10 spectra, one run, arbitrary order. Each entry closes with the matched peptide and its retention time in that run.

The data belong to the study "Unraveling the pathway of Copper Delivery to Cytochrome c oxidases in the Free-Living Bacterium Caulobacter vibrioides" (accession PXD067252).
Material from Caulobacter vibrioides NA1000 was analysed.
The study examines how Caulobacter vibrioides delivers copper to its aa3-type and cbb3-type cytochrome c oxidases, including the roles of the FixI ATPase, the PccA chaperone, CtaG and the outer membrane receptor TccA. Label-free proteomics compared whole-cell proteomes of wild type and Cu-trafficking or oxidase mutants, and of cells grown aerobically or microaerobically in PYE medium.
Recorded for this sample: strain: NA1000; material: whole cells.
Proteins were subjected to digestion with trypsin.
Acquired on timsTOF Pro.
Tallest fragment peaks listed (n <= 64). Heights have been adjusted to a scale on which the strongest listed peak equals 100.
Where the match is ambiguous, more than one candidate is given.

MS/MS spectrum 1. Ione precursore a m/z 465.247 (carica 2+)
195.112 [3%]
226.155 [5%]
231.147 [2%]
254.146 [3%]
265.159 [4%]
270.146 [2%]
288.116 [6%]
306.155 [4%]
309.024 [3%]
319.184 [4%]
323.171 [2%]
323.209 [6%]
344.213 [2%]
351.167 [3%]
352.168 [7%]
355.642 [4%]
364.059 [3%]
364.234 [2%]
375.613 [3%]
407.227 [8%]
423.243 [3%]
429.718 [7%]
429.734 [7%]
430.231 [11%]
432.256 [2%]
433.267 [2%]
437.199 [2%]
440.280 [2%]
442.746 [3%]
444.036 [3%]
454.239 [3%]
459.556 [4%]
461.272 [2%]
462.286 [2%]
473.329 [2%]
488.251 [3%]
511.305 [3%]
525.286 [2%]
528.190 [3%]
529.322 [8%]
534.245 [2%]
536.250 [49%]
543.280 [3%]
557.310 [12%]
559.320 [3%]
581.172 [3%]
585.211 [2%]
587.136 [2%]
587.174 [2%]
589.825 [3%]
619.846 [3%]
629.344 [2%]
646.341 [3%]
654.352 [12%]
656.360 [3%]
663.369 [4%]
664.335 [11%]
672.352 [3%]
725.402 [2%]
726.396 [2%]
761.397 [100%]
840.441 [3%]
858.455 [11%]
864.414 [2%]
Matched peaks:
y6	761.397
y4	536.250
internal PKPSF	557.310
y5	664.335
y7	858.455
y7^2+	429.734
y2	352.168
internal PPK	323.209
internal PK	226.155
internal PP	195.112
y5-H2O	646.341
y7-H2O	840.441
b7	725.402
Top hit: APPKPSFW
Confidence: confident
Lower-ranked matches: -
Retention time: 34.4 min

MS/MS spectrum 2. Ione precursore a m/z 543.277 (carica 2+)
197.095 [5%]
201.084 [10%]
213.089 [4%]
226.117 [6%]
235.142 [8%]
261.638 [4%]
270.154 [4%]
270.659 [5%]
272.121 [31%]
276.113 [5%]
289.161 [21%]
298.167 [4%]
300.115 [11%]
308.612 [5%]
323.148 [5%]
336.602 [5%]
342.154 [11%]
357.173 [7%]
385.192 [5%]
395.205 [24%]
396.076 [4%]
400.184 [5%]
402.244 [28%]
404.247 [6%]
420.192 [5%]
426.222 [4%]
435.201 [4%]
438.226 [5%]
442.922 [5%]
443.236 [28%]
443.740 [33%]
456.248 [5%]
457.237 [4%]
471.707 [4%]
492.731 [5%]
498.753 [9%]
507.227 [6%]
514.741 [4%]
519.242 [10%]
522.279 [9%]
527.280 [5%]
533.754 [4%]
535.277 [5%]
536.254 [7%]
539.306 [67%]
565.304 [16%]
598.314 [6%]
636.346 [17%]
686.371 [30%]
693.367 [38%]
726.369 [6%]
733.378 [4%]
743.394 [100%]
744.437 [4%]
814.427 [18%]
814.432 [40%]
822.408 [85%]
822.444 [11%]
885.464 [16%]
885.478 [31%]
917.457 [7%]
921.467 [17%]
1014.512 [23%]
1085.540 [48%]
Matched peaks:
y6	743.394
y4	539.306
precursor	1085.540
y7	814.432
b3	272.121
y5	686.371
y8^2+	443.236
y3	402.244
y9	1014.512
y2	289.161
y8	885.464
internal GFH	342.154
b2	201.084
y9-H2O^2+	498.753
y4-NH3	522.279
y6-NH3	726.369
b5	400.184
Top hit: AEAAGFHLNR
Confidence: confident
Lower-ranked matches: -
Retention time: 22.3 min

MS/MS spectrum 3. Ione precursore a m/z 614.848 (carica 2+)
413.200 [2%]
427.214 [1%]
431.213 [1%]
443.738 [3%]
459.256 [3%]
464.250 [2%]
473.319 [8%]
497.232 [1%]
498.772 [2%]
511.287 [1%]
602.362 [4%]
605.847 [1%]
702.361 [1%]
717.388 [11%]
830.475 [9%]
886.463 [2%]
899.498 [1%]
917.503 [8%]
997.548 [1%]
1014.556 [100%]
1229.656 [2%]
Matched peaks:
y9	1014.556
y6	717.388
y7	830.475
y8	917.503
y4	473.319
y5	602.362
y8^2+	459.256
y9-H2O^2+	498.772
internal PSLD	413.200
y8-H2O	899.498
precursor-H2O^2+	605.847
Top hit: TLPSLDELRGK
Confidence: confident
Lower-ranked matches: -
Retention time: 37.6 min

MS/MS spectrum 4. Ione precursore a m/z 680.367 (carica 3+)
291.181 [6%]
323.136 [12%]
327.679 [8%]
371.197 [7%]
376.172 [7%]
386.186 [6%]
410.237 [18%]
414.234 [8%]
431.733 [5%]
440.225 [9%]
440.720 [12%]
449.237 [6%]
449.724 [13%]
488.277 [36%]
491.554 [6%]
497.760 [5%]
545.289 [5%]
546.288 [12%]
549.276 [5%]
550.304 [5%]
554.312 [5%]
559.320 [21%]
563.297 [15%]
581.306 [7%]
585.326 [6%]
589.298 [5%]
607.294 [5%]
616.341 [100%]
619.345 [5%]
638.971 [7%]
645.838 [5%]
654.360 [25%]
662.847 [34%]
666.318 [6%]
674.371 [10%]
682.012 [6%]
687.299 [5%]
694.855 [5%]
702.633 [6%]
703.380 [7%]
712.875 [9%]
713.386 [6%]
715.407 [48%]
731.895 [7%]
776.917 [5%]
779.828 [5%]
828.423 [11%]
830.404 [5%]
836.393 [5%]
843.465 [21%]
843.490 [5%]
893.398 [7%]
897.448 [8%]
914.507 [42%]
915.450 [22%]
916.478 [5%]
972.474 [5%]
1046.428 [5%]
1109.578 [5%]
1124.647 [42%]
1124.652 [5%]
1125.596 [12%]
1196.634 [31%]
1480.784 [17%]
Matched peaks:
y6	616.341
y7	715.407
y11	1124.647
y9	914.507
y4	488.277
b13^2+	662.847
b12	1196.634
b6	654.360
b9	915.450
y5	559.320
y8	843.465
internal PIAQ	410.237
b15	1480.784
b11^2+	563.297
b9-NH3^2+	449.724
b11	1125.596
b8	828.423
precursor-H2O^3+	674.371
b4	440.225
b9-H2O	897.448
b6^2+	327.679
b14-H2O^2+	703.380
b7^2+	371.197
b15-H2O^2+	731.895
y9-NH3^2+	449.237
b10-H2O^2+	497.760
y11-NH3^2+	554.312
Top hit: ARPDLTSSSPIAQVGAAELR
Confidence: confident
Lower-ranked matches: -
Retention time: 35.6 min

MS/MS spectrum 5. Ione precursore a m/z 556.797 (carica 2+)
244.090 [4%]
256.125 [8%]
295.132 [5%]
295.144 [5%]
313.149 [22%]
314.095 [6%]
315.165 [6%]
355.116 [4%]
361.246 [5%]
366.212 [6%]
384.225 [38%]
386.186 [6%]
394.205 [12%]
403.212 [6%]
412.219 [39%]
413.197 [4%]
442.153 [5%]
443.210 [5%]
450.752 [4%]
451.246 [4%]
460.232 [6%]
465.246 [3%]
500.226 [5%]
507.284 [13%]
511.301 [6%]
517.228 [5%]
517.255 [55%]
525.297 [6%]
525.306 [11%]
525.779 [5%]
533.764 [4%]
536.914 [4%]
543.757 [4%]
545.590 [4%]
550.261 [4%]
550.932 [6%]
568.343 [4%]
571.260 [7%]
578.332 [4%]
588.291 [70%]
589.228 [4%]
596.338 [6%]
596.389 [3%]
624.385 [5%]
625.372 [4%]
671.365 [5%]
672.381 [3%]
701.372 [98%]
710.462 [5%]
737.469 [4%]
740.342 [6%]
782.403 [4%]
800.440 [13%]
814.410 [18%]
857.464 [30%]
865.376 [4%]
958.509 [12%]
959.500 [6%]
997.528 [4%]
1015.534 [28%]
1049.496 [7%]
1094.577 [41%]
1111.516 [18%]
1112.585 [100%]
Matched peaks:
precursor	1112.585
y7	701.372
y6	588.291
y5	517.255
b5	412.219
a5	384.225
y9	857.464
y11	1015.534
b4	313.149
y8	800.440
y10	958.509
b5-H2O	394.205
b6	525.306
b3	256.125
y6-NH3	571.260
b7	596.338
y3	403.212
internal GTGV	315.165
y4	460.232
y3-NH3	386.186
y5-NH3	500.226
y4-NH3	443.210
b4-H2O	295.144
a7	568.343
y11-H2O	997.528
b7-H2O	578.332
Top hit: PGTGVIAGGPMR
Confidence: confident
Lower-ranked matches: -
Retention time: 30.1 min

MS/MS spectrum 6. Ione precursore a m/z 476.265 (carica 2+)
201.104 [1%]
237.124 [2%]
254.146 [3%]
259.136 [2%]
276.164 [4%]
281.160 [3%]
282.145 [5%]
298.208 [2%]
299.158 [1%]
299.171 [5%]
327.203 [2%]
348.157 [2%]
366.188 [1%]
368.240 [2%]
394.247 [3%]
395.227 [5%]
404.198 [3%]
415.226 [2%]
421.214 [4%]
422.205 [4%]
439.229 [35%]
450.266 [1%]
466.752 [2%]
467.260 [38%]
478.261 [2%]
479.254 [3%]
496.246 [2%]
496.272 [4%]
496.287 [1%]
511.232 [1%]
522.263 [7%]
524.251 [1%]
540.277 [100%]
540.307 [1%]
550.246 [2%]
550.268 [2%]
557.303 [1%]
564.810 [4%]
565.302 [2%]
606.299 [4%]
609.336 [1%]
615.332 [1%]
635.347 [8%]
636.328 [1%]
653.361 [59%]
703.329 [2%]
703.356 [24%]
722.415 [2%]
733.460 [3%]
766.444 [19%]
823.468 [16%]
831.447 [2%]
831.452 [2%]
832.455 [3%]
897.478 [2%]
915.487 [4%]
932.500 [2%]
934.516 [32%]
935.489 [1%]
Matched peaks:
y4	540.277
y5	653.361
precursor-H2O^2+	467.260
y3	439.229
y6	766.444
y7	823.468
y5-H2O	635.347
y4-H2O	522.263
b3-NH3	282.145
b3	299.171
b4-NH3	395.227
b5-NH3	496.272
y3-NH3	422.205
y2	276.164
b4-H2O	394.247
b3-H2O	281.160
y5-NH3	636.328
Top hit: QGLLTYTR
Confidence: confident
Lower-ranked matches: -
Retention time: 28.3 min

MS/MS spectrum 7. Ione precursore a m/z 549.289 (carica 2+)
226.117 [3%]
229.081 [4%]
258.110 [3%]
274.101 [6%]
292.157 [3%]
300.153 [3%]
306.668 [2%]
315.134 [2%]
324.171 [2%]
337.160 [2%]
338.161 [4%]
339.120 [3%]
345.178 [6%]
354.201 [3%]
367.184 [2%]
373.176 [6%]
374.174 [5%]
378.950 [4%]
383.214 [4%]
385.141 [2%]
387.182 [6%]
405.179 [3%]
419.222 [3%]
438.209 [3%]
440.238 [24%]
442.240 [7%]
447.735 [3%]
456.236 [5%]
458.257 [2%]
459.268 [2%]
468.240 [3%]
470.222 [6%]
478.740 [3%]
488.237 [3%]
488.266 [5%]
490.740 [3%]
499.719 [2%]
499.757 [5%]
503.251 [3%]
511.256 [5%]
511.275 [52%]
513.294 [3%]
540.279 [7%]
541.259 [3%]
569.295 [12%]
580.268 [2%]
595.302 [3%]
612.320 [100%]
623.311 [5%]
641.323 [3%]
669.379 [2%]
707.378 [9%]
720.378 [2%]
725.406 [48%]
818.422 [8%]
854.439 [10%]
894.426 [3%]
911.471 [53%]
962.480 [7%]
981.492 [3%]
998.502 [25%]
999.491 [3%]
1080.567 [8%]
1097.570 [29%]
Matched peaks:
y6	612.320
y9	911.471
y5	511.275
y7	725.406
precursor	1097.570
y10	998.502
y4	440.238
b6-H2O	569.295
y8	854.439
precursor-H2O^2+	540.279
internal SGE	274.101
b4	373.176
a4	345.178
y9^2+	456.236
y10^2+	499.757
y3	383.214
y10-H2O^2+	490.740
y6-NH3	595.302
y7-H2O^2+	354.201
y8-NH3^2+	419.222
b3-H2O	226.117
y9-NH3	894.426
y10-NH3	981.492
b5-H2O	468.240
y6^2+	306.668
internal AGHA	337.160
Top hit: VSGELTAGHAR
Confidence: confident
Lower-ranked matches: -
Retention time: 14.6 min

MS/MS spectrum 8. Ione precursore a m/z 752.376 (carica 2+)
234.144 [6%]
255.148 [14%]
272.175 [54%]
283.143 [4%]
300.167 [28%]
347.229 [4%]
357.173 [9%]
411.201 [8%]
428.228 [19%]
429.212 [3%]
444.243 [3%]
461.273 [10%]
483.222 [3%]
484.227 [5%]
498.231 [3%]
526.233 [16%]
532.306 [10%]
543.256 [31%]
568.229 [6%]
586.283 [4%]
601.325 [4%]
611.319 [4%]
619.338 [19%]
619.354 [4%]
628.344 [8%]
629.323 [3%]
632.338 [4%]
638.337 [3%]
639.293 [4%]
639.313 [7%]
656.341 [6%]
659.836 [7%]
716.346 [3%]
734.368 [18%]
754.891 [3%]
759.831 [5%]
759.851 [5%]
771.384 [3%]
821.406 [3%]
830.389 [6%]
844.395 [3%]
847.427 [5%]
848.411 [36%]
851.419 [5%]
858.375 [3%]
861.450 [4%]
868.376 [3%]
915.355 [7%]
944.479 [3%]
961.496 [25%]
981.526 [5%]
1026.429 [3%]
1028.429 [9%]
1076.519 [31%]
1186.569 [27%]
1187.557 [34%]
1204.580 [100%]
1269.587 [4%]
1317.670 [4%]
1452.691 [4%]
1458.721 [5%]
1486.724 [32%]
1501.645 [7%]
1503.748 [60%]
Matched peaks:
y11	1204.580
precursor	1503.748
a2	272.175
y8	848.411
y11-NH3	1187.557
y10	1076.519
b4	543.256
b2	300.167
y11-H2O	1186.569
y9	961.496
b3	428.228
y6	619.338
y7	734.368
b4-NH3	526.233
y5	532.306
y4	461.273
b3-NH3	411.201
a5	628.344
b5-NH3	639.313
y2	234.144
y8-H2O	830.389
b5	656.341
y6-H2O	601.325
y3	347.229
y12	1317.670
y4-NH3	444.243
b5-H2O	638.337
b7-NH3	868.376
y9-NH3	944.479
Top hit: WIQDLNDSANLSK
Confidence: confident
Lower-ranked matches: -
Retention time: 33.4 min

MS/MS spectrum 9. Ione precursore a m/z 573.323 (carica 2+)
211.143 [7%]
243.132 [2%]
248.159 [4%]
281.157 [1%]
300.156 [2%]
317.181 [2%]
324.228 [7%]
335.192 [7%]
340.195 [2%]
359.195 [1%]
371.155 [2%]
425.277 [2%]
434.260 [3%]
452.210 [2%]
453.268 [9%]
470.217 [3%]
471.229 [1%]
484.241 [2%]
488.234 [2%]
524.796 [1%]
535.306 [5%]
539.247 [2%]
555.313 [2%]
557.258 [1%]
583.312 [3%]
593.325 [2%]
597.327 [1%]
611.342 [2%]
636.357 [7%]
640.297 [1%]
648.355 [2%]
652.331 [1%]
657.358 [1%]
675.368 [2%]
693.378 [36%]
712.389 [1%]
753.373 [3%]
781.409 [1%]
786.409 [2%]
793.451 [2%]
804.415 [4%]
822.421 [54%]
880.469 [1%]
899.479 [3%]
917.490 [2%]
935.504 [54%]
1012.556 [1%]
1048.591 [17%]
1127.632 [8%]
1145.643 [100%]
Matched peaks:
precursor	1145.643
y9	935.504
y8	822.421
y7	693.378
y10	1048.591
b4	453.268
b3	324.228
b2	211.143
y6	636.357
y3	335.192
y5	535.306
y2	248.159
y8-H2O	804.415
y4	434.260
y9-H2O	917.490
a4	425.277
b8-H2O	793.451
b6-H2O	593.325
b6	611.342
internal IEG	300.156
internal IE	243.132
y7-H2O	675.368
y3-H2O	317.181
b9-H2O	880.469
b7	712.389
y10^2+	524.796
internal GTTV	359.195
Top hit: PLIEGTTVSTK
Confidence: confident
Lower-ranked matches: -
Retention time: 43.2 min

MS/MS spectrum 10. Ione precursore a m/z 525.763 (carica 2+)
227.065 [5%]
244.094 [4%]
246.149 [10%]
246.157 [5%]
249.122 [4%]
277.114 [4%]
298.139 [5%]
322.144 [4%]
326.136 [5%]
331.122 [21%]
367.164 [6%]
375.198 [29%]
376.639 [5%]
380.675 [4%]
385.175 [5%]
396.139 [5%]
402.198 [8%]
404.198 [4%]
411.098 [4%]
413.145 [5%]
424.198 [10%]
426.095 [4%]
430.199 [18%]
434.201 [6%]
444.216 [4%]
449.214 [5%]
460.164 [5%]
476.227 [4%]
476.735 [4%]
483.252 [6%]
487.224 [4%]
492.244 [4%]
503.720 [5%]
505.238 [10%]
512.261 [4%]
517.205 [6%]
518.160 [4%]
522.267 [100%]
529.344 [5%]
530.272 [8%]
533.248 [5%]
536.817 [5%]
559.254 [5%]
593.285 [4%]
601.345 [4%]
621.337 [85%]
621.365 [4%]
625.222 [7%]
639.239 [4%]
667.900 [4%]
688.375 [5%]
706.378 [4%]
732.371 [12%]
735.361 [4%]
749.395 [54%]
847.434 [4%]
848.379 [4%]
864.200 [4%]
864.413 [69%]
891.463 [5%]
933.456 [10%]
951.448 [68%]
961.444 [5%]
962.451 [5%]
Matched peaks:
y4	522.267
y5	621.337
y7	864.413
y8	951.448
y6	749.395
y3	375.198
internal SDQ	331.122
b4	430.199
y6-NH3	732.371
y8-H2O	933.456
y4-NH3	505.238
y7-NH3^2+	424.198
a4	402.198
y2	246.157
y8^2+	476.227
internal DQ	244.094
Top hit: VSDQVFEAR
Confidence: confident
Lower-ranked matches: -
Retention time: 34.0 min